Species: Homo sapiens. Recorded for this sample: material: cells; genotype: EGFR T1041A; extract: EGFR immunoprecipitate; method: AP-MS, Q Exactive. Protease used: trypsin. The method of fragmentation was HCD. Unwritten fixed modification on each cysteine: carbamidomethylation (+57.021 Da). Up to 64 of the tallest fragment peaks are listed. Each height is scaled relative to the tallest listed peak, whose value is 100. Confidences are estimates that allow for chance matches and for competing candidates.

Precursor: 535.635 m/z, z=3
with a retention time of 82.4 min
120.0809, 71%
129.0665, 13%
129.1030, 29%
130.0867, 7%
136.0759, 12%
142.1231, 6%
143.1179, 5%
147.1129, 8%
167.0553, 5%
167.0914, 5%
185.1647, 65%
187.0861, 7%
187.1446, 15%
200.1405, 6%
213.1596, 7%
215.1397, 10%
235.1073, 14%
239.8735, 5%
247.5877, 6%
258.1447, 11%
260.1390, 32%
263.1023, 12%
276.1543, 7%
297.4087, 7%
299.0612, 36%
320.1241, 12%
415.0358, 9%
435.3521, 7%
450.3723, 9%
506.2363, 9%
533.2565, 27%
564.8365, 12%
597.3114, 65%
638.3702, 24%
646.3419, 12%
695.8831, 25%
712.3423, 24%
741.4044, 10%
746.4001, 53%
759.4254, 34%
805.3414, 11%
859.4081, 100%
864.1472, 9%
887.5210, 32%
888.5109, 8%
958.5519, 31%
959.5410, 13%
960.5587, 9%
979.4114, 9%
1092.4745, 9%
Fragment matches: 147.1129 -> y1, 276.1543 -> y2, 533.2565 -> y5, 646.3419 -> y6, 759.4254 -> y7, 887.5210 -> y8, 958.5519 -> y9, 564.8365 -> y11++, 638.3702 -> y12++, 695.8831 -> y13++, 746.4001 -> y14++, 215.1397 -> b2, 129.1030 -> y1-H2O, 130.0867 -> y1-NH3, 258.1447 -> y2-H2O, 187.1446 -> a2, 129.0665 -> int(GA), 200.1405 -> int(AK), 235.1073 -> int(DF-CO), 263.1023 -> int(DF), 320.1241 -> int(DFG), 120.0809 -> immonium F
Assignment: ITDFGLAKLLGAEEK
Certainty: 99%
Mods: none | Calculated monoisotopic mass: 1603.8821 Da | Explained intensity: 48% | Bond coverage: 11 of 14 | Source protein: Epidermal growth factor receptor (EGFR, P00533) | Location: 853-867 | Organism: Homo sapiens | Neutral mass: 1603.883 Da